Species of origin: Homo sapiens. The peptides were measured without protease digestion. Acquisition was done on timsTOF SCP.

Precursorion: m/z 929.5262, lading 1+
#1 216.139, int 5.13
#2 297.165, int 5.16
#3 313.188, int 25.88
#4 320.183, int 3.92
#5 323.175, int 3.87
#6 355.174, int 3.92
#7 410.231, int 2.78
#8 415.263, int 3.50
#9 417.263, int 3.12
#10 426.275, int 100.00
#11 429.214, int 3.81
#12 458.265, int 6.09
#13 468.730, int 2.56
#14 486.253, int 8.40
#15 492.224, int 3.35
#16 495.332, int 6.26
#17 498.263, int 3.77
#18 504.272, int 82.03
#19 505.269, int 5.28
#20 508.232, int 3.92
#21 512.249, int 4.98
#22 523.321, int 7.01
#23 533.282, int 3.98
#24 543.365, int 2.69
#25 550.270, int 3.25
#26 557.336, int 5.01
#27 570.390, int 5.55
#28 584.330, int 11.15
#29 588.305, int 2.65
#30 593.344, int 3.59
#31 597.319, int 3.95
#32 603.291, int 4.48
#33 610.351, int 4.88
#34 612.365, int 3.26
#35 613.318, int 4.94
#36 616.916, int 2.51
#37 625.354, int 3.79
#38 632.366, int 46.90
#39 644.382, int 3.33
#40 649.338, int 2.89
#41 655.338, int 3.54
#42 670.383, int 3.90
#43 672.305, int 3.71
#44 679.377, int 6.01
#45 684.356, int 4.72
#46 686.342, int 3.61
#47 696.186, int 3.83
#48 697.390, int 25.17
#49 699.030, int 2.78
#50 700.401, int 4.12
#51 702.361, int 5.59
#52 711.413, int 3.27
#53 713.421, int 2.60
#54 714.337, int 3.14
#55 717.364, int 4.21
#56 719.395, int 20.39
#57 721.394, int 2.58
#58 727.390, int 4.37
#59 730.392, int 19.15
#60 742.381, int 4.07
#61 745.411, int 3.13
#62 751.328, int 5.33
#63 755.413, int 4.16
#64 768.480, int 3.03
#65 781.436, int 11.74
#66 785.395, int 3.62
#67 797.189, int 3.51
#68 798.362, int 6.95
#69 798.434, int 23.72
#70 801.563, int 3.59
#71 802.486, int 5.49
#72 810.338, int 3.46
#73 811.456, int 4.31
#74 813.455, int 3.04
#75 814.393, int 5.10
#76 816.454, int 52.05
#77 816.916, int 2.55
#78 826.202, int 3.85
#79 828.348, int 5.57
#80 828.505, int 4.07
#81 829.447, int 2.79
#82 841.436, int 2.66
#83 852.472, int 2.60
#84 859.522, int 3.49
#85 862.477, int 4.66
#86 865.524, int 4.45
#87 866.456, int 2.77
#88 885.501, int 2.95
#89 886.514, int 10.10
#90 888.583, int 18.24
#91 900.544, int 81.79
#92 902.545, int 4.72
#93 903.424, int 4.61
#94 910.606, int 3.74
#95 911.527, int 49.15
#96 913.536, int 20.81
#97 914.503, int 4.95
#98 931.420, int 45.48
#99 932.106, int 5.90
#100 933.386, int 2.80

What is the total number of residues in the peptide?
Residue count: 9.

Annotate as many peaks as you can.
y3 = 320.183, y5 = 504.272, y6 = 632.366, y7 = 719.395, y8 = 816.454, b4 = 426.275, b5 = 523.321, b6 = 610.351, b7 = 697.390, b8 = 798.434, y5-18 = 486.253, y7-17 = 702.361, b6-17 = 593.344, b7-18 = 679.377, b8-17 = 781.436, a5 = 495.332, parent-18 = 911.527, internal SK = 216.139, internal PSK = 313.188, y5+i = 505.269

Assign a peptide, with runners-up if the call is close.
{"LPSKPSSTL": "99%"}

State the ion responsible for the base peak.
The ion b4 accounts for m/z 426.275: the first 4 residues (LPSK), charge 1+.

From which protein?
Protein kinase C and casein kinase substrate in neurons protein 2 (PACSIN2, Q9UNF0), residues 337 to 345.

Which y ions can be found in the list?
y3, y5, y6, y7 and y8.